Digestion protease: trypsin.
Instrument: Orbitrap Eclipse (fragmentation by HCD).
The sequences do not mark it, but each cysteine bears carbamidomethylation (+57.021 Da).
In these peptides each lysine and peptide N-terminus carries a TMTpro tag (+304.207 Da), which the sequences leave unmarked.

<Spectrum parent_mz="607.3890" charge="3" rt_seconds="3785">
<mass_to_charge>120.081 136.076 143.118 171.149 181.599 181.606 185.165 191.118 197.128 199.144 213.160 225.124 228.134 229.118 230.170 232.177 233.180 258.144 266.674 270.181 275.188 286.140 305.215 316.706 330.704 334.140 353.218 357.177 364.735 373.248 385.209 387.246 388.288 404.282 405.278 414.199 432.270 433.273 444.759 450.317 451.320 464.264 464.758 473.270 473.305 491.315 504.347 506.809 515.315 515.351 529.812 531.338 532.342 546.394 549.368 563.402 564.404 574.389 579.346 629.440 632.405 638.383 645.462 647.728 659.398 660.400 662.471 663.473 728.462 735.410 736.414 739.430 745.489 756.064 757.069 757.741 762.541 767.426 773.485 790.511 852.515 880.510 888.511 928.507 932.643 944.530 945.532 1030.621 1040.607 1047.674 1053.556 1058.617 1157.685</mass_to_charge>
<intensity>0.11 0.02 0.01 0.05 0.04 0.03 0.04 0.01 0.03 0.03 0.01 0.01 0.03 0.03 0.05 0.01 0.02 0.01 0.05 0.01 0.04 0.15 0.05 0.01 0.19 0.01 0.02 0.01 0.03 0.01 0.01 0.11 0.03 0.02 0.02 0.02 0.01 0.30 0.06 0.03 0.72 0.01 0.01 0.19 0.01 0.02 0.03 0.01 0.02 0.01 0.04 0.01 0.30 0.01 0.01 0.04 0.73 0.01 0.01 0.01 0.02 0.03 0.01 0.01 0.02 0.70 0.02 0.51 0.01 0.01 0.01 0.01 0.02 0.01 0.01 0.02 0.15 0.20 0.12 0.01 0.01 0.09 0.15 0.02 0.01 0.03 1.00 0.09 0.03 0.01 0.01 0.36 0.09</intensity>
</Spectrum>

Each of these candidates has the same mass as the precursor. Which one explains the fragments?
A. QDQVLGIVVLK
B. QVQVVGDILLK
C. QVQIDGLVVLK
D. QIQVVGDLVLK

QVQIDGLVVLK, choice C. Matching the b and y ions to the spectrum gives 10 for A, 6 for B, 14 for C and 7 for D.

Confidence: confident, 99%
Interpreted peaks: [(945.532, "b6"), (564.404, "y2"), (451.320, "y1"), (660.400, "b3"), (663.473, "y3"), (1058.617, "b7"), (532.342, "b2"), (433.273, "b1"), (286.140, "int IDG"), (762.541, "y4"), (888.511, "b5"), (773.485, "b4"), (1030.621, "a7"), (1157.685, "b8"), (171.149, "int VV-CO"), (305.215, "whole tag"), (185.165, "int LV-CO"), (229.118, "int ID"), (1040.607, "b7-H2O"), (504.347, "a2"), (199.144, "int VV"), (228.134, "int VQ"), (632.405, "a3"), (405.278, "a1"), (745.489, "a4"), (928.507, "b6-NH3"), (515.315, "b2-NH3"), (414.199, "int QIDG"), (1047.674, "y7"), (357.177, "int QID"), (213.160, "int LV"), (270.181, "int GLV"), (645.462, "y3-H2O"), (932.643, "y6"), (546.394, "y2-H2O"), (385.209, "int DGLV")]